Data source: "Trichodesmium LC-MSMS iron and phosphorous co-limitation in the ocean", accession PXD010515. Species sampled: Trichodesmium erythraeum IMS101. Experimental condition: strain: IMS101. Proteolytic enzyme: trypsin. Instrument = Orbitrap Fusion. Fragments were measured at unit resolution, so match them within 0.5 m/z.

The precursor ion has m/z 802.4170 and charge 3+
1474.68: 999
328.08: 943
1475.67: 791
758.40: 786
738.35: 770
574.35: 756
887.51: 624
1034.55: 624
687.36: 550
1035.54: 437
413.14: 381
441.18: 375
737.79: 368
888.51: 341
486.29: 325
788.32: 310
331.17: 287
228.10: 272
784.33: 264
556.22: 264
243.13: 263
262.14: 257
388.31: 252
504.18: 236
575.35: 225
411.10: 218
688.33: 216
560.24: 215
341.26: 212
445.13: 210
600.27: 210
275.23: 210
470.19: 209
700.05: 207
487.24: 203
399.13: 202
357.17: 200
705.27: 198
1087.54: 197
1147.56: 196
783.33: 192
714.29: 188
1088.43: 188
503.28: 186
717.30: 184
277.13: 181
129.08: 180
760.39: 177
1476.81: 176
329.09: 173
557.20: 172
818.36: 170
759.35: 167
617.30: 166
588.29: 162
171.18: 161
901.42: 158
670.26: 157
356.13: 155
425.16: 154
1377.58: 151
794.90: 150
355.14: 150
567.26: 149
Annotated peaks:
- y13, 1474.68
- a3, 328.08
- y13 iso1, 1475.67
- y7, 758.40
- y13²⁺, 738.35
- y5, 574.35
- y8, 887.51
- y9, 1034.55
- y6, 687.36
- y9 iso1, 1035.54
- y8 iso1, 888.51
- y4-NH3 or y13-H2O³⁺, 486.29
- b2, 228.10
- y3, 388.31
- y5 iso1, 575.35
- y6 iso1, 688.33
- b5-NH3, 600.27
- y2, 275.23
- b4, 470.19
- y10, 1147.56
- b6-NH3, 714.29
- y4, 503.28
- y1-H2O, 129.08
- b7, 818.36
- y7 iso1, 759.35
- b5, 617.30
- b3, 356.13
- y12, 1377.58
- y14²⁺, 794.90
Interpretation: INQNFNSIPDDLFEAIADLKK, probability 99%
Modifications: none
Calculated mass: 2404.2274 Da
Error: +0.7 ppm
Organism: Trichodesmium erythraeum
Neutral mass: 2404.229 Da
Order taken from the database: I1-N2, N6-S7